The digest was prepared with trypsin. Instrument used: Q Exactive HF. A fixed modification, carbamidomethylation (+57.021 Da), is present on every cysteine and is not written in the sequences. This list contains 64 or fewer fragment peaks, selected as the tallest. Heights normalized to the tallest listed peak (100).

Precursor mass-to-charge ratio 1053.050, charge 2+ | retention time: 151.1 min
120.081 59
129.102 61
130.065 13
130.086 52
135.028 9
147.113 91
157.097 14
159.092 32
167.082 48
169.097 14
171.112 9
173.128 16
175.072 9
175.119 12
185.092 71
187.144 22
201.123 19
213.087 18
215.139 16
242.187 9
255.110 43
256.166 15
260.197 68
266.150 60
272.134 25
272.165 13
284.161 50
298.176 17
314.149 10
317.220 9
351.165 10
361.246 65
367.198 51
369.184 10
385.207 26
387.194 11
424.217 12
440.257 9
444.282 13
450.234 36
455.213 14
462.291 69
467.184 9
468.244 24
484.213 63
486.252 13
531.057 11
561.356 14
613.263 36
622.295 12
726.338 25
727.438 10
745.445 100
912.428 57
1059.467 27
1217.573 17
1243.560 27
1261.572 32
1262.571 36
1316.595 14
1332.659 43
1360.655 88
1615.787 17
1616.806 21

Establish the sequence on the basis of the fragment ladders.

The neutral mass of the precursor (m/z 1053.050, 2+) is 2104.085 Da.

y ladder, read from the C-terminal end, beginning with water plus a proton (19.018):
y1 147.113: +128.095 = K
y2 260.197: +113.084 = L/I
y3 361.246: +101.049 = T
y4 462.291: +101.045 = T
y5 561.356: +99.065 = V
y7 745.445: +184.089 = a gap, perhaps P + S
Last y ion to whole peptide (MH+): 1359.65 = a stretch that the mass alone does not identify

From a start of one proton (1.007), the b ions read from the N-terminal end:
b2 272.134: +271.127 = a gap, perhaps D + R
b3 369.184: +97.050 = P
b4 484.213: +115.029 = D
b5 613.263: +129.050 = E
b6 726.338: +113.075 = L/I
b7 912.428: +186.090 = W
b? 1261.572: +349.144 = a gap, perhaps W + Y
b? 1360.655: +99.083 = V

Putting the steps together: <271.127>PDELW<349.144>V<184.089>VTTLK. This is not a full sequence. L stands for leucine or isoleucine, which have the same mass.

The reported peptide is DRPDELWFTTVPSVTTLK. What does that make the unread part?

Gap 271.127 -> DR (271.128)
Gap 349.144 -> FTT (349.164)
Gap 184.089 -> PS (184.085)
Whole peptide: calculated 2104.084 Da, measured 2104.085.

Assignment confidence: near certain
Peak assignments:
120.081 imm(F)
129.102 y1-H2O+
130.086 y1-NH3+
147.113 y1+
157.097 internal PS-CO
159.092 imm(W)
167.082 internal PS-H2O
173.128 internal TV-CO
185.092 internal PS
187.144 internal TL-CO
201.123 internal TV
213.087 internal PD
215.139 internal TL
242.187 y2-H2O+
255.110 b2-NH3+
260.197 y2+
266.150 internal VPS-H2O
272.134 b2+
284.161 internal VPS
298.176 internal TVP
361.246 y3+
369.184 b3+
385.207 internal TVPS
444.282 y4-H2O+
455.213 internal PDEL
462.291 y4+
467.184 b4-NH3+
484.213 b4+
486.252 internal PSVTT
561.356 y5+
613.263 b5+
622.295 b10-H2O++
726.338 b6+
727.438 y7-H2O+
745.445 y7+
912.428 b7+
1243.560 b10-H2O+
1261.572 b10+
1262.571 b10+ iso1
1332.659 a11+
1360.655 b11+